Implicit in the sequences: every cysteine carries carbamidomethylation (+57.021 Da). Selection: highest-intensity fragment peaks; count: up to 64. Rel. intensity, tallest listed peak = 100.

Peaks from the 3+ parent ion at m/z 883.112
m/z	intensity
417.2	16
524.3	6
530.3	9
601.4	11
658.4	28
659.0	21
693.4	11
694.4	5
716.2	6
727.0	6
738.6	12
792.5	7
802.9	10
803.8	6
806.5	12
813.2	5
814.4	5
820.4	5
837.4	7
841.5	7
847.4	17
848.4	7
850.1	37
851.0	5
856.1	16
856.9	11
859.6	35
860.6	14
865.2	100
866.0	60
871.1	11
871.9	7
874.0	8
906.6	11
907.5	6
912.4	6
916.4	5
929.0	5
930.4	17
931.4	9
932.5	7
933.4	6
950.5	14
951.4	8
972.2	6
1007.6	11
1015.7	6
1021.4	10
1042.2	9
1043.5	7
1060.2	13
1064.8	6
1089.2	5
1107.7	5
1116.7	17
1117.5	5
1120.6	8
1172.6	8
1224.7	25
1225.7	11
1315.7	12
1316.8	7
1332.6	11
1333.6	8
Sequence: ETCEPVTIIECPPMVVVGAVGYVK [highly likely, 90%]
Formula: C117H191N27O36S3
Bond coverage: 9 of 23
Order not shown by the fragments: E1-E4, P5-V6, T7-I8, P12-V16, G18-A19, V20-K24
Fragment ions:
- y13++, 658.4
- y7, 693.4
- y7 isotope, 694.4
- b6, 716.2
- y14++, 738.6
- y8, 792.5
- y15++, 802.9
- b14-H2O++, 820.4
- y16++, 859.6
- b8-H2O, 912.4
- b8, 930.4
- b8 isotope, 931.4
- b19++, 1042.2
- y20++, 1064.8
- b10, 1172.6
- y13, 1315.7
- y13 isotope, 1316.8
- b11, 1332.6
- b11 isotope, 1333.6

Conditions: Organism of origin: Chlamydomonas reinhardtii. The sample: run type: fraction series; strain: UTEX 2337 (cell wall-less); material: whole cells; extract: nuclear extract (CelLytic PN kit); method: size exclusion fractionation (BioSep-SEC-s4000), Orbitrap Fusion; fraction: 14. Proteins were digested with trypsin. Fragment masses are of low resolution, good to about 0.5 m/z.